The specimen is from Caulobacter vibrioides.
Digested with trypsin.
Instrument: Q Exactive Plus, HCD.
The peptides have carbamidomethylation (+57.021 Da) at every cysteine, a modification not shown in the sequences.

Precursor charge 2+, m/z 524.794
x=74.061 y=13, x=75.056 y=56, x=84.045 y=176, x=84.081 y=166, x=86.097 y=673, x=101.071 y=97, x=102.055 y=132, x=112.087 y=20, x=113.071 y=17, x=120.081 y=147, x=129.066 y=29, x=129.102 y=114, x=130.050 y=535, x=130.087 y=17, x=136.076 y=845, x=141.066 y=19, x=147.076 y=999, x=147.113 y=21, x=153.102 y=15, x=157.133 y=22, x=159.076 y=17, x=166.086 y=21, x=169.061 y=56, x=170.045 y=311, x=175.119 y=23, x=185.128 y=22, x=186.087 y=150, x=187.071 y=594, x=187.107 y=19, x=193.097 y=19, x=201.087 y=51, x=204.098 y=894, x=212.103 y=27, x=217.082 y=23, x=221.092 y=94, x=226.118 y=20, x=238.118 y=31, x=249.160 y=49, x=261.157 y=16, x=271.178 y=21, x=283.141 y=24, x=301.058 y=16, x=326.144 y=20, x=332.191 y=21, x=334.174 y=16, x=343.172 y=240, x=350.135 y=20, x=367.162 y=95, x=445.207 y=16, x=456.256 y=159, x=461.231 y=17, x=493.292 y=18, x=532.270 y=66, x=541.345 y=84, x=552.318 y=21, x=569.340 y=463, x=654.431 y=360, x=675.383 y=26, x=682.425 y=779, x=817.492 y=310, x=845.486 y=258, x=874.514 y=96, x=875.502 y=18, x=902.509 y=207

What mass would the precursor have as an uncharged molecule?
It comes to 1047.573 Da, via (m/z − 1.00728) × 2.

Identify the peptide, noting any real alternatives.
RADILLYGQ (prob. 99%)

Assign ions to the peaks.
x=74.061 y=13 [unassigned], x=75.056 y=56 [unassigned], x=84.045 y=176 [immonium Q-NH3], x=84.081 y=166 [unassigned], x=86.097 y=673 [immonium L/I], x=101.071 y=97 [immonium Q], x=102.055 y=132 [unassigned], x=112.087 y=20 [immonium R-NH3], x=113.071 y=17 [unassigned], x=120.081 y=147 [unassigned], x=129.066 y=29 [y1-H2O], x=129.102 y=114 [unassigned], x=130.050 y=535 [y1-NH3], x=130.087 y=17 [unassigned], x=136.076 y=845 [immonium Y], x=141.066 y=19 [unassigned], x=147.076 y=999 [y1], x=147.113 y=21 [unassigned], x=153.102 y=15 [unassigned], x=157.133 y=22 [unassigned], x=159.076 y=17 [unassigned], x=166.086 y=21 [unassigned], x=169.061 y=56 [unassigned], x=170.045 y=311 [unassigned], x=175.119 y=23 [unassigned], x=185.128 y=22 [unassigned], x=186.087 y=150 [y2-H2O], x=187.071 y=594 [y2-NH3], x=187.107 y=19 [unassigned], x=193.097 y=19 [int(YG-CO)], x=201.087 y=51 [unassigned], x=204.098 y=894 [y2], x=212.103 y=27 [unassigned], x=217.082 y=23 [unassigned], x=221.092 y=94 [int(YG)], x=226.118 y=20 [unassigned], x=238.118 y=31 [unassigned], x=249.160 y=49 [unassigned], x=261.157 y=16 [unassigned], x=271.178 y=21 [unassigned], x=283.141 y=24 [unassigned], x=301.058 y=16 [unassigned], x=326.144 y=20 [b3-NH3], x=332.191 y=21 [unassigned], x=334.174 y=16 [int(LYG)], x=343.172 y=240 [b3], x=350.135 y=20 [y3-NH3], x=367.162 y=95 [y3], x=445.207 y=16 [unassigned], x=456.256 y=159 [b4], x=461.231 y=17 [unassigned], x=493.292 y=18 [unassigned], x=532.270 y=66 [unassigned], x=541.345 y=84 [a5], x=552.318 y=21 [b5-NH3], x=569.340 y=463 [b5], x=654.431 y=360 [a6], x=675.383 y=26 [unassigned], x=682.425 y=779 [b6], x=817.492 y=310 [a7], x=845.486 y=258 [b7], x=874.514 y=96 [a8], x=875.502 y=18 [unassigned], x=902.509 y=207 [b8]